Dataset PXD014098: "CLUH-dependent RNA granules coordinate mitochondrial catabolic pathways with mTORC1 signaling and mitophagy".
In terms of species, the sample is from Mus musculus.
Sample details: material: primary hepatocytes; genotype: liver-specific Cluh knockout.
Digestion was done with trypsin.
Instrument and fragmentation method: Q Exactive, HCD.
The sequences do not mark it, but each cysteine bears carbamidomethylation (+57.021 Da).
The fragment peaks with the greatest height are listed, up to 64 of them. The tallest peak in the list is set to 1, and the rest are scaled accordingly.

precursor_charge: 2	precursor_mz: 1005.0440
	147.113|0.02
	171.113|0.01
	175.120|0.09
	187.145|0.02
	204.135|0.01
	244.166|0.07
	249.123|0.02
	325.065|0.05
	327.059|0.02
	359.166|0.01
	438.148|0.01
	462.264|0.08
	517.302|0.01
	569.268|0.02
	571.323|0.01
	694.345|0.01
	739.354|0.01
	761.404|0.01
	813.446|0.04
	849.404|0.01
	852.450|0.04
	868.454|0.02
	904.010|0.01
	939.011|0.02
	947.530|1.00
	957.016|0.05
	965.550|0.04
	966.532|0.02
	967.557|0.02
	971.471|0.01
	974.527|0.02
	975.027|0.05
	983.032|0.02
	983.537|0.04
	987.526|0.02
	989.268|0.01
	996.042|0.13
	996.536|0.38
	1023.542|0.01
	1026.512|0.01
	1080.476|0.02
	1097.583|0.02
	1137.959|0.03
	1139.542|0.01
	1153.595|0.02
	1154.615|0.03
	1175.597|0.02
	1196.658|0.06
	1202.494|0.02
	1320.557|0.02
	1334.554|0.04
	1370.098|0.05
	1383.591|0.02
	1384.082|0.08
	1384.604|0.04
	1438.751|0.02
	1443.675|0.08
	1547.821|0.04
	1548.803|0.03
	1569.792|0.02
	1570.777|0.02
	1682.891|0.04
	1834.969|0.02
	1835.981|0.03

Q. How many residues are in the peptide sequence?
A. It contains 18 residues.

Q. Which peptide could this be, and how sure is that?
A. DSRLVLEVAQHLGESTVR (0.99)

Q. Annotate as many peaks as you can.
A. int VA 171.113 | y1 175.120 | b3 359.166 | y4 462.264 | b5 571.323 | y7 761.404 | b7 813.446 | b16++ 868.454 | y16++ 904.010 | y17-NH3++ 939.011 | y17++ 947.530 | b9-H2O 965.550 | b9-NH3 966.532 | b9 983.537 | precursor-H2O++ 996.042 | precursor-NH3++ 996.536 | y10 1097.583 | y11 1196.658 | y13 1438.751 | b14 1547.821 | b17 1834.969 | b17 isotope 1835.981